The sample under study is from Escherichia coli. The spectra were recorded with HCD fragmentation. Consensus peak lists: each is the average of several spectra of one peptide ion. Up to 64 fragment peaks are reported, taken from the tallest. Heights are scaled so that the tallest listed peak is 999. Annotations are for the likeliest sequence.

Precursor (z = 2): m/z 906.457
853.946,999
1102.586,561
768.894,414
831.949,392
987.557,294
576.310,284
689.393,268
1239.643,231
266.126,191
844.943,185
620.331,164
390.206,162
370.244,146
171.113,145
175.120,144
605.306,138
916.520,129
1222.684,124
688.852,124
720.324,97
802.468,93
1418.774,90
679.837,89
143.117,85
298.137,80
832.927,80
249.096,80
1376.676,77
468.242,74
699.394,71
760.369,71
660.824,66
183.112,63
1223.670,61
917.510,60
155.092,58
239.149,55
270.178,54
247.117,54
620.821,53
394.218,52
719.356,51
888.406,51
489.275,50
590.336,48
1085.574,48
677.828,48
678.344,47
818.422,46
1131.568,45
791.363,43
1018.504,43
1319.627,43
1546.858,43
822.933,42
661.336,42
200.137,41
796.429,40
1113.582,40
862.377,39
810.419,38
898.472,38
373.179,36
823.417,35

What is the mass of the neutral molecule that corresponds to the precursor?
The neutral mass is 1810.899 Da, from (m/z − 1.00728) × 2.

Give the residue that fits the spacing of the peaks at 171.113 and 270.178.
The difference is 99.065, which corresponds to valine (V), residue mass 99.068.

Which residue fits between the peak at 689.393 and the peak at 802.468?
The peaks are 113.075 apart, matching leucine or isoleucine (L/I) with residue mass 113.084.

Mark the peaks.
ion	m/z
y1 +R	175.120
y3 +SQ	390.206
y4 +V	489.275
y5 +S	576.310
y6 +I	689.393
y7 +I	802.468
y8 +N	916.520
y9 +A	987.557
y10 +D	1102.586
y11 +H	1239.643
y11^2	620.331
y12^2 +D	677.828
b2 +AV	171.113
b3 +V	270.178
y3-NH3	373.179
y10-NH3	1085.574
a2	143.117
y8 13C	917.510

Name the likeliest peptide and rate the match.
AVVM(cam)DHDANIISVSQR (prob. 0.95)

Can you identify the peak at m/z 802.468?
The peak at m/z 802.468 is y7: the last 7 residues (IISVSQR), charge 1+.

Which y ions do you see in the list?
y1, y3, y4, y5, y6, y7, y8, y9, y10, y11 and y12.

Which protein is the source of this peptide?
Glycerol kinase (glpK, P0A6F3), residues 19 to 34.